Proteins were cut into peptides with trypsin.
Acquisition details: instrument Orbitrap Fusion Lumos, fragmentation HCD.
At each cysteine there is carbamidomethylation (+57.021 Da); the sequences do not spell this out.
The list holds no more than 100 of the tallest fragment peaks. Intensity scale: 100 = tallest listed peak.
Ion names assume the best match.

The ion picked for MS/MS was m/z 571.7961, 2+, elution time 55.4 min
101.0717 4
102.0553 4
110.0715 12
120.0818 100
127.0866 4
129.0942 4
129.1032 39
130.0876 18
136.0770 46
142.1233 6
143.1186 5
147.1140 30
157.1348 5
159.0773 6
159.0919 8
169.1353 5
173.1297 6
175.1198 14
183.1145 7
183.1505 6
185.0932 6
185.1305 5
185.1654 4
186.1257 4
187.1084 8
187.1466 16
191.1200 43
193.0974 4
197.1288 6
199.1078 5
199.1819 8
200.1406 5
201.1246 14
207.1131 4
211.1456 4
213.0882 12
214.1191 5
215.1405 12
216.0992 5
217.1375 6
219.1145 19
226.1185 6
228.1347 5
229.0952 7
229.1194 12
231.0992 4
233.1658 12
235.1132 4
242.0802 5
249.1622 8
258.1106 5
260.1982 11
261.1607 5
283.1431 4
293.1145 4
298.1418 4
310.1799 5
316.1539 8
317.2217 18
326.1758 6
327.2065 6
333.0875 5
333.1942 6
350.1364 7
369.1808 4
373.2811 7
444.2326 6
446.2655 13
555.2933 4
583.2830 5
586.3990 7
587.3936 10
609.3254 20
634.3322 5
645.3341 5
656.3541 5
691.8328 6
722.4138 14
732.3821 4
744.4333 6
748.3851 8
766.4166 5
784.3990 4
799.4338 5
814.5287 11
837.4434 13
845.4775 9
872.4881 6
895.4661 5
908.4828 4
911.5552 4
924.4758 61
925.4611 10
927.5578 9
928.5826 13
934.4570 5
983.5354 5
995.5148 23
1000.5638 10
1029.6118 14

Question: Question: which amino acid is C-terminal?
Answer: Lysine (K).

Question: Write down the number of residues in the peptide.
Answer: The peptide is 10 residues long.

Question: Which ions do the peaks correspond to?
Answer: y1 147.1140 | y2 260.1982 | y3 317.2217 | y4 446.2655 | y5 609.3254 | y6 722.4138 | y7 837.4434 | y8 924.4758 | y9 995.5148 | b2 219.1145 | y1-H2O 129.1032 | y1-NH3 130.0876 | a2 191.1200 | internal AS 159.0773 | internal DL-CO 201.1246 | internal DL 229.1194 | internal YE 293.1145 | internal SDL-H2O 298.1418 | internal SDL 316.1539 | internal YEG 350.1364 | Imm-E 102.0553 | Imm-F 120.0818 | Imm-Y 136.0770

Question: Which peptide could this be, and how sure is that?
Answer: FASDLYEGLK
Confidence: very strong, 99%

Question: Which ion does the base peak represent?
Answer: The m/z 120.0818 peak is Imm-F, meaning the immonium ion of phenylalanine.

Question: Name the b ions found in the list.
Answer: b2.

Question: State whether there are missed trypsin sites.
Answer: The peptide contains none.

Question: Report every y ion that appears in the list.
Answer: y1, y2, y3, y4, y5, y6, y7, y8 and y9.